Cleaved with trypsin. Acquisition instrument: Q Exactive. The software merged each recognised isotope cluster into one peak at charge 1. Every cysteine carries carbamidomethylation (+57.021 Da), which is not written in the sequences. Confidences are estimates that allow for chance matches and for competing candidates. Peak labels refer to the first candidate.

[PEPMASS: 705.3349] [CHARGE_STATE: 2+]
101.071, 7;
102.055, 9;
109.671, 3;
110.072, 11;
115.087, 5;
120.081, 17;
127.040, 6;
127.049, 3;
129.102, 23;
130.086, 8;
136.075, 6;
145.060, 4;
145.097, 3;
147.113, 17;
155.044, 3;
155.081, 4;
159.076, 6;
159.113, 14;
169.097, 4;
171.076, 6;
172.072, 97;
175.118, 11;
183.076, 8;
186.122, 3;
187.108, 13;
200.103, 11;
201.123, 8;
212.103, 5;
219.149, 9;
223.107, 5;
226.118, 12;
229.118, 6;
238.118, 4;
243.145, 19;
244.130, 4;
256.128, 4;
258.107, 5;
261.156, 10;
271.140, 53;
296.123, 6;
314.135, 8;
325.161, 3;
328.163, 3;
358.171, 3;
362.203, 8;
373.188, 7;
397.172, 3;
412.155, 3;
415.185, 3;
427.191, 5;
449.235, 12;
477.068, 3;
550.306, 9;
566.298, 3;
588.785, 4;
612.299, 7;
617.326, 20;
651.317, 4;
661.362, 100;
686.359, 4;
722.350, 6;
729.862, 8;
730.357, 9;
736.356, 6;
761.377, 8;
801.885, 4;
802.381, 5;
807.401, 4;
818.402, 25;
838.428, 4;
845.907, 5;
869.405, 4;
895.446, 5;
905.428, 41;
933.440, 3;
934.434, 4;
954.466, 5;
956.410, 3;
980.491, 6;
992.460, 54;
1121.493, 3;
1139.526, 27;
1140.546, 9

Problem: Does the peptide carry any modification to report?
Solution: No, nothing to report.

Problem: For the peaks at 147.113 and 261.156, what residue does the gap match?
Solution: The residue mass of asparagine (N) is 114.043, which matches the gap of 114.043.

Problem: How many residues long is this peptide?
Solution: Residues: 15.

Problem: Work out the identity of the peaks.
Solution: y1 +K (147.113) | y2 +N (261.156) | y3 +T (362.203) | y4 +S (449.235) | y6 +PA (617.326) | y8 +GS (761.377) | y9 +G (818.402) | y10 +S (905.428) | y11 +S (992.460) | y12 +F (1139.526) | b2 +GN (172.072) | b3 +V (271.140) | y1-H2O (129.102) | y1-NH3 (130.086) | y2-NH3 (244.130) | b2-NH3 (155.044) | a3 (243.145) | internal SG-H2O (127.049) | internal SG (145.060) | internal AS (159.076) | internal PA (169.097) | internal SPA-H2O (238.118) | internal SPA (256.128) | imm F (120.081)

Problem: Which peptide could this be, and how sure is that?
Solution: GNVFSSGGSPASTNK
How sure: 0.99